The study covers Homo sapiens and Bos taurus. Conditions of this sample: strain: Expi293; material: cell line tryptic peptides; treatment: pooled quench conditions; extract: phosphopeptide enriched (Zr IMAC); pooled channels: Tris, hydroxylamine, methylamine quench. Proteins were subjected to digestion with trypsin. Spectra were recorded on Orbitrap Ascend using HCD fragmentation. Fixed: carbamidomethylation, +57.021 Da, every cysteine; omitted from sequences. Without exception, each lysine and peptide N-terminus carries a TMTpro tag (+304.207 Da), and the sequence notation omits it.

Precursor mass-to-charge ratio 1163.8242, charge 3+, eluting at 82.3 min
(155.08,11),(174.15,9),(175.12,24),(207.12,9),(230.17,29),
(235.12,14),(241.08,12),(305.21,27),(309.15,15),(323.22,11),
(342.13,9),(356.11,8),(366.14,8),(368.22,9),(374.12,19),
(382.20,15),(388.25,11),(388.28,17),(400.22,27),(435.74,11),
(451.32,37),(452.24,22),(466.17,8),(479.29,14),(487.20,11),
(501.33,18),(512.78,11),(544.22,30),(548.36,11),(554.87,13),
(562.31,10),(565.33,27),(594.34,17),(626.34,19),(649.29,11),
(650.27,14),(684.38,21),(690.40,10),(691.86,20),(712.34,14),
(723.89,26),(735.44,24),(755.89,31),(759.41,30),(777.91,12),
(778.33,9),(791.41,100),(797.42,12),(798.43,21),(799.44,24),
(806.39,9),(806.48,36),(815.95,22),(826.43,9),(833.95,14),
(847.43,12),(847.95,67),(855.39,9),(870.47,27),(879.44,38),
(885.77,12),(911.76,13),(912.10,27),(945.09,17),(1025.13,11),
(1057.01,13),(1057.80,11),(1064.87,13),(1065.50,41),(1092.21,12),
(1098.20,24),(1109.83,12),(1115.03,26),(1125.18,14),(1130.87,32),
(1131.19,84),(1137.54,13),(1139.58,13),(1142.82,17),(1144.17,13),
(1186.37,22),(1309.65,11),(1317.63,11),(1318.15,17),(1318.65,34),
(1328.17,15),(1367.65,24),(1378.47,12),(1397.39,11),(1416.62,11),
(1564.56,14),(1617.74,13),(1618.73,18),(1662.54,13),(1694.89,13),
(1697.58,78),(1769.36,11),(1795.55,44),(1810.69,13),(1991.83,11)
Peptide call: M[Oxidation]LPHAPGVQMQAIPEDAVHEDS[Phospho]GDEDGED [0.90]
Chemical formula: C135[13C]7H219N36[15N]2O58PS2 | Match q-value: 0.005 | Specificity: one end was not made by the enzyme | Order not shown by the fragments: P3-H4, P6-G7, P14-D29
Fragment ions: [(305.21, "whole tag"), (342.13, "internal PED"), (382.20, "internal PGVQ"), (400.22, "b4++"), (435.74, "b5++"), (452.24, "b1"), (501.33, "b2-CH4SO"), (512.78, "b7++"), (562.31, "b8++"), (565.33, "b2"), (626.34, "b9++"), (649.29, "internal PEDAVH"), (691.86, "b10++"), (735.44, "b4-CH4SO"), (755.89, "b11++"), (791.41, "b12++"), (799.44, "b4"), (806.48, "b5-CH4SO"), (847.95, "b13++"), (870.47, "b5"), (1186.37, "y11-H3PO4"), (1694.89, "b13"), (1697.58, "y16-H3PO4"), (1795.55, "y16"), (1810.69, "y17-H3PO4")]